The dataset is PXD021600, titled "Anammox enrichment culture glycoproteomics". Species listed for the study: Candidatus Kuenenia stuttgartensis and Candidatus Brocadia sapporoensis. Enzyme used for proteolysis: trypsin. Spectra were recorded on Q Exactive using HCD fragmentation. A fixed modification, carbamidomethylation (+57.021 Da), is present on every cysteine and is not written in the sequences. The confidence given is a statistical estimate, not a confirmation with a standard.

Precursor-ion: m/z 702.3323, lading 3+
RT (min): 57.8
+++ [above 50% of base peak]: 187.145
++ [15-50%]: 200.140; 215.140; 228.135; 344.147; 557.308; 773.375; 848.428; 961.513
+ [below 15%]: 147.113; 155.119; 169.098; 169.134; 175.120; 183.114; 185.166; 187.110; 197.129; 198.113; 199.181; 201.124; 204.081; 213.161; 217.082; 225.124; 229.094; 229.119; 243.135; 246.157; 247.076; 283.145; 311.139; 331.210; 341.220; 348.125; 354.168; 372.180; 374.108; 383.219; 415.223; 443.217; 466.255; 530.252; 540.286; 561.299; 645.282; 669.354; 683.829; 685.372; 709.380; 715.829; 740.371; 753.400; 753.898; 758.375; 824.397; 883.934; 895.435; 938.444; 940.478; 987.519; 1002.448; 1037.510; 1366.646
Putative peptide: TLMDTINNTVNDKDM[+15.9949]HGR[+14.0157] [0.30]; other [0.70]
Measured neutral mass: 2103.975 Da
Labelled peaks: 187.15 is a2 | 197.13 is b2-H2O | 215.14 is b2 | 246.16 is y2 | 348.13 is int MDT | 383.22 is y3 | 466.26 is y4-CH4SO | 530.25 is y4 | 645.28 is y5 | 683.83 is y12-CH4SO++ | 709.38 is y6-CH4SO | 715.83 is y12++ | 773.38 is y6 | 938.44 is y8-CH4SO | 1002.45 is y8 | 1037.51 is y9-CH4SO | 1366.65 is y12-CH4SO